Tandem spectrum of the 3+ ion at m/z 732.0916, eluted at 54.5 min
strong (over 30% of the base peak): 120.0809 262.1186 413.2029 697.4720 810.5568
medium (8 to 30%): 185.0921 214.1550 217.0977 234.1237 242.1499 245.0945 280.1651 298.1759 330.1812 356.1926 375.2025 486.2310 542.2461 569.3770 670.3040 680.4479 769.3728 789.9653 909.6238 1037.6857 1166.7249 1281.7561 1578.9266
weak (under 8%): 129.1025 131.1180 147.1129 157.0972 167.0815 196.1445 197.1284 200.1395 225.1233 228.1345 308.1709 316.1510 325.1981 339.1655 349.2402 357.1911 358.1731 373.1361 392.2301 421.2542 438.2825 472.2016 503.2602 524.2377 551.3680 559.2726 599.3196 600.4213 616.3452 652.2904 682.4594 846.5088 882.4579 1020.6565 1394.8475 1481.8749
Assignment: FNLQLPSLDEQVIPARLLK
Reliability: 99%
Lower-ranked matches: none close
Modified residues: none | Calculated mass: 2193.2521 Da | Precursor error: +0.4 ppm | Share of listed intensity explained: 84% | Residues whose order the peaks leave open: F1-N2, A15-L18
Matched peaks:
ion	m/z
y6	697.4720
b2	262.1186
imm. F	120.0809
y7	810.5568
int(PSLD)	413.2029
int(LQ)	242.1499
b3	375.2025
y8	909.6238
b2-NH3	245.0945
int(PSLDEQ)	670.3040
y14^2	789.9653
int(PS)	185.0921
y9	1037.6857
y10	1166.7249
y11	1281.7561
int(LPS-H2O)	280.1651
y6-NH3	680.4479
int(LQ-CO)	214.1550
int(PSLDE)	542.2461
y14	1578.9266
a2	234.1237
int(NLQ)	356.1926
b4-NH3	486.2310
int(LPS)	298.1759
int(NL-CO)	200.1395
int(DEQ)	373.1361
int(NL)	228.1345
int(PS-CO)	157.0972
int(PS-H2O)	167.0815
b4	503.2602
int(PAR)	325.1981
y1	147.1129
int(PARLL)	551.3680
int(DEQV)	472.2016
b5-NH3	599.3196
y13	1481.8749
int(IPAR)	438.2825
y1-H2O	129.1025
y6^2	349.2402
b3-NH3	358.1731
b5	616.3452
y9-NH3	1020.6565
int(SLD)	316.1510
y5	600.4213
y12	1394.8475
y15^2	846.5088
b3-H2O	357.1911

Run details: Sample details: run type: standard. How were the ions fragmented? By HCD. Material: synthetic peptides.